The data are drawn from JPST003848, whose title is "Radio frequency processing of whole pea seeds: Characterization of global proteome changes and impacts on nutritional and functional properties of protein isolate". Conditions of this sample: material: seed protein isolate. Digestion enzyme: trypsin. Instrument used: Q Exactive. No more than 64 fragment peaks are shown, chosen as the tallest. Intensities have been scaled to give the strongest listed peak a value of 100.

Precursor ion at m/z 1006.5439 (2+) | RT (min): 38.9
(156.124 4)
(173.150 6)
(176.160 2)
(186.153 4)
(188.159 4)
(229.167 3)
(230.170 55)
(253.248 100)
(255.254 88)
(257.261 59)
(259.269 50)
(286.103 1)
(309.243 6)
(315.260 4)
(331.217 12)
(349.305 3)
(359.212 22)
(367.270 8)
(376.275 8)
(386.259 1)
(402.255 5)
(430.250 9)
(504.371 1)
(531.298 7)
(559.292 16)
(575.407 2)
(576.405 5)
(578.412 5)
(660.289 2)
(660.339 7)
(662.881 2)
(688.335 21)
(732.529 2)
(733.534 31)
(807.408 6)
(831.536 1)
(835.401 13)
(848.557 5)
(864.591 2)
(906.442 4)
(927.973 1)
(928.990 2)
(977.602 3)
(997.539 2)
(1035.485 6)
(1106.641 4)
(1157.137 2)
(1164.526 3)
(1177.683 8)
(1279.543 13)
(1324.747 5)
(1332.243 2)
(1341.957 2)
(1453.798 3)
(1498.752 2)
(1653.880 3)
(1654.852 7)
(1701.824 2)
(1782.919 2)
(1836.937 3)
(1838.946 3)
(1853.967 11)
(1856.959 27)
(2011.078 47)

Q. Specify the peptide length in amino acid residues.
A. The peptide has 11 residues.

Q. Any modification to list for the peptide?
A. Yes (a TMT 6/10/11-plex tag on the N-terminus, a TMT 6/10/11-plex tag on K10 and a TMT 6/10/11-plex tag on K11).

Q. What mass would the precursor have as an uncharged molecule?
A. Evaluating 2 × (m/z − 1.00728) gives 2011.073 Da.

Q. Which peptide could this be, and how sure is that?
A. [+229.1629]-EAEEFAEEDK[+229.1629]K[+229.1629], probability 0.99

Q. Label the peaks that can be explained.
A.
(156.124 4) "unassigned"
(173.150 6) "unassigned"
(176.160 2) "unassigned"
(186.153 4) "unassigned"
(188.159 4) "unassigned"
(229.167 3) "unassigned"
(230.170 55) "tag ion"
(253.248 100) "unassigned"
(255.254 88) "unassigned"
(257.261 59) "unassigned"
(259.269 50) "unassigned"
(286.103 1) "unassigned"
(309.243 6) "unassigned"
(315.260 4) "unassigned"
(331.217 12) "a1"
(349.305 3) "unassigned"
(359.212 22) "b1"
(367.270 8) "unassigned"
(376.275 8) "y1"
(386.259 1) "unassigned"
(402.255 5) "a2"
(430.250 9) "b2"
(504.371 1) "unassigned"
(531.298 7) "a3"
(559.292 16) "b3"
(575.407 2) "unassigned"
(576.405 5) "unassigned"
(578.412 5) "unassigned"
(660.289 2) "unassigned"
(660.339 7) "a4"
(662.881 2) "y7(2+)"
(688.335 21) "b4"
(732.529 2) "unassigned"
(733.534 31) "y2"
(807.408 6) "a5"
(831.536 1) "y3-17"
(835.401 13) "b5"
(848.557 5) "y3"
(864.591 2) "unassigned"
(906.442 4) "b6"
(927.973 1) "unassigned"
(928.990 2) "unassigned"
(977.602 3) "y4"
(997.539 2) "precursor-18(2+)"
(1035.485 6) "b7"
(1106.641 4) "y5"
(1157.137 2) "unassigned"
(1164.526 3) "b8"
(1177.683 8) "y6"
(1279.543 13) "b9"
(1324.747 5) "y7"
(1332.243 2) "unassigned"
(1341.957 2) "unassigned"
(1453.798 3) "y8"
(1498.752 2) "unassigned"
(1653.880 3) "y10"
(1654.852 7) "unassigned"
(1701.824 2) "unassigned"
(1782.919 2) "unassigned"
(1836.937 3) "unassigned"
(1838.946 3) "unassigned"
(1853.967 11) "unassigned"
(1856.959 27) "unassigned"
(2011.078 47) "unassigned"

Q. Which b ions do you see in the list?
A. b1, b2, b3, b4, b5, b6, b7, b8 and b9.

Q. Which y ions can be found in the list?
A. y1, y2, y3, y4, y5, y6, y7, y8 and y10.

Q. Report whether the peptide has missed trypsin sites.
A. 1 left uncut: after K10.

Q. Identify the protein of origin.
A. Luminal-binding protein 4 (KIW84_070677, A0A9D4ZUW7, Pisum sativum), residues 612 to 622; the same sequence is also encoded elsewhere (other genes: 1).